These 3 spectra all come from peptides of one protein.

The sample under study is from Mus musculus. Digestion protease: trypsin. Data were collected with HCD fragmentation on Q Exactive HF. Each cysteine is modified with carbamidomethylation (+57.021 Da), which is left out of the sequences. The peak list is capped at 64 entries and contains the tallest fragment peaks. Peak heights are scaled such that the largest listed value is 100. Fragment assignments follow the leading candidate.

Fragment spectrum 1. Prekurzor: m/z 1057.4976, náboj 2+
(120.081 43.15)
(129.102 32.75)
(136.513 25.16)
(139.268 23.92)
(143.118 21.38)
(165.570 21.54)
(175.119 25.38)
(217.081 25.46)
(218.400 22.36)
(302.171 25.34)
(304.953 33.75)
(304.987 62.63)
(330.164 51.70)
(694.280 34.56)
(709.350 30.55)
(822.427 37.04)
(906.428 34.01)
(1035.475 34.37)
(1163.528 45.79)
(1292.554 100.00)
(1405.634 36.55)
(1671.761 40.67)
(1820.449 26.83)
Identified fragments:
y10	1292.554
b3	330.164
y9	1163.528
y13	1671.761
b7	822.427
y11	1405.634
y5	694.280
y8	1035.475
y7	906.428
b6	709.350
b2	217.081
y1	175.119
a3	302.171
ID: TDIIEHLEQEVLCMNNR 0.99

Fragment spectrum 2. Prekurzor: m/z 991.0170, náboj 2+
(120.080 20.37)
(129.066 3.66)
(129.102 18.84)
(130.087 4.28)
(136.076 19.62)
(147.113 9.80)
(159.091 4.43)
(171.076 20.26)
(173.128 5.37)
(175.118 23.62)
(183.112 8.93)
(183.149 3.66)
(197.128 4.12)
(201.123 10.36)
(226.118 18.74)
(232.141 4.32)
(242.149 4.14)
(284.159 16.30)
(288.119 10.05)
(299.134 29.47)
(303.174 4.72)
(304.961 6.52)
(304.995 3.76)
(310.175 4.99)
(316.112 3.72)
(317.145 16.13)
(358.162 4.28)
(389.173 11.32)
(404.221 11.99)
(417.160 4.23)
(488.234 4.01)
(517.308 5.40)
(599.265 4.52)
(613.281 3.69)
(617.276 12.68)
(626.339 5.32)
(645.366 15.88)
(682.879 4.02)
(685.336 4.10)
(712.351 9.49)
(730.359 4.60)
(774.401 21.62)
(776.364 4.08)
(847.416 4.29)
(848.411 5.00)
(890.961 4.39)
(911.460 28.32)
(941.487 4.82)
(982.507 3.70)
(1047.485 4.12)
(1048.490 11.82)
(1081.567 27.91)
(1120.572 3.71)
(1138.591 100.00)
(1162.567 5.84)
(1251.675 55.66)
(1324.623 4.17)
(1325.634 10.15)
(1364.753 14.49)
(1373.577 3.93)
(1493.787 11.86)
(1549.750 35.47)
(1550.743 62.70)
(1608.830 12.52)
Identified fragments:
y10	1138.591
y11	1251.675
y7	911.460
y9	1081.567
y1	175.118
y6	774.401
b3-H2O	284.159
y5	645.366
y12	1364.753
b6	617.276
y14	1608.830
y3	404.221
y13	1493.787
b2	201.123
TAD internal	288.119
b7-H2O	712.351
b2-H2O	183.112
y4	517.308
a2	173.128
y11^2	626.339
y17^2	941.487
y2	303.174
b7	730.359
b6-H2O	599.265
y16^2	890.961
DEL internal	358.162
TADE internal	417.160
QL internal	242.149
y12^2	682.879
b5	488.234
ADE internal	316.112
y10-H2O	1120.572
prec-NH3^2	982.507
ID: VTTADELLGGLHEQLTQR 0.99

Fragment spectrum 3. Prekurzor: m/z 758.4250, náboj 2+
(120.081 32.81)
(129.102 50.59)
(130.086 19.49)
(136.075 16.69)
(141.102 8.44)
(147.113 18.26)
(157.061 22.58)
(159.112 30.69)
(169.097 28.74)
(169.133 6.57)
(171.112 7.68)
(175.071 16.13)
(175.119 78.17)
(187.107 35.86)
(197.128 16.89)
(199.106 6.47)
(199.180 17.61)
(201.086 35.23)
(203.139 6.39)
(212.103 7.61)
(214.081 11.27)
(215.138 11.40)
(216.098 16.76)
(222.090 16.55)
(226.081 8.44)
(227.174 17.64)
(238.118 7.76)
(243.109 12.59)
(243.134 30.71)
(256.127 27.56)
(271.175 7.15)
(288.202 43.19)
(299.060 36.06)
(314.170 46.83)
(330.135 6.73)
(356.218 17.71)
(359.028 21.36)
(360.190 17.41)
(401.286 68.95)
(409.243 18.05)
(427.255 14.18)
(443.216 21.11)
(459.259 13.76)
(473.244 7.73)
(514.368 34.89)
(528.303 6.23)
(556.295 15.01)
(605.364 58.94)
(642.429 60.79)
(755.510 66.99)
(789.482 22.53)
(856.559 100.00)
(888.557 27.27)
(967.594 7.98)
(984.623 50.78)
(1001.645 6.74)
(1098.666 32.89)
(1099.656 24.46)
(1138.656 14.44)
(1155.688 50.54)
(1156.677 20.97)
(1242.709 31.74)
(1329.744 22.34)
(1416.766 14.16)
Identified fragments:
y7	856.559
y1	175.119
y3	401.286
y6	755.510
y5	642.429
y8	984.623
y10	1155.688
y2	288.202
b2	187.107
y4	514.368
y9	1098.666
y11	1242.709
a2	159.112
b2-H2O	169.097
b3-H2O	256.127
SS-H2O internal	157.061
y12	1329.744
IL internal	227.174
IL-CO internal	199.180
TL-H2O internal	197.128
SS internal	175.071
y10-NH3	1138.656
y13	1416.766
NQ internal	243.109
TL internal	215.138
y8-NH3	967.594
y2-NH3	271.175
ID: VSSSGNQTLQILLR 0.99

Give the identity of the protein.
A-kinase anchor protein 9 (Akap9, Q70FJ1).